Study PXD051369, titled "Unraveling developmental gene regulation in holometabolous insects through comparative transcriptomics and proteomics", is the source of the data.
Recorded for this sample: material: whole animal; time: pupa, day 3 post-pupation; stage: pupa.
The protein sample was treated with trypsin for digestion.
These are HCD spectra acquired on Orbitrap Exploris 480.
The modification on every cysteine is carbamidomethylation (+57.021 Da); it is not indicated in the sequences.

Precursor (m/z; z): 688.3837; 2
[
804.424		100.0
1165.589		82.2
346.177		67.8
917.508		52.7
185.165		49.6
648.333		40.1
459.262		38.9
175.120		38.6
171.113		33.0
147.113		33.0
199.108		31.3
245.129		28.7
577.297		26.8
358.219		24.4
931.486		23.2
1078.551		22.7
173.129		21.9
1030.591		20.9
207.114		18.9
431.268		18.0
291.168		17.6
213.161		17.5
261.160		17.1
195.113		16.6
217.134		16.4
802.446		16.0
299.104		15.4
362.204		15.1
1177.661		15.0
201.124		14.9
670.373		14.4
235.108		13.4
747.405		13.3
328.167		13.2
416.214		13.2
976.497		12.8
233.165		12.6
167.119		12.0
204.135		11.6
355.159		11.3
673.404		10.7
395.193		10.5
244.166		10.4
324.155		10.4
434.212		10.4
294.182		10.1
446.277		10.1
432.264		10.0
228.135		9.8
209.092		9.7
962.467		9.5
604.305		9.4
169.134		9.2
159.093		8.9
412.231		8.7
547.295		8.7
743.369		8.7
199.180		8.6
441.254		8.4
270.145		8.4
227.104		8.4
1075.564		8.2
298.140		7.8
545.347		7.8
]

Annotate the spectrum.
147.11 -> y1 +K, 204.14 -> y2 +G, 291.17 -> y3 +S, 362.20 -> y4 +A, 577.30 -> y7 +GGT, 648.33 -> y8 +A, 747.41 -> y9 +V, 804.42 -> y10 +G, 917.51 -> y11 +I, 1030.59 -> y12 +L, 1177.66 -> y13 +F, 199.11 -> b2 +TP, 346.18 -> b3 +F, 459.26 -> b4 +L, 328.17 -> b3-18, 441.25 -> b4-18, 171.11 -> a2, 431.27 -> a4, 217.13 -> int. PF-28, 228.14 -> int. GVA, 233.17 -> int. FL-28, 245.13 -> int. PF, 261.16 -> int. FL

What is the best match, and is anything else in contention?
1. TPFLIGVAGGTASGK [very strong]
Looks chimeric with: VISFEEQVASIR [z=2] - 175.12 -> y1, 213.16 -> b2, 446.28 -> y4, 673.40 -> y6, 802.45 -> y7, 931.49 -> y8, 1078.55 -> y9, 1165.59 -> y10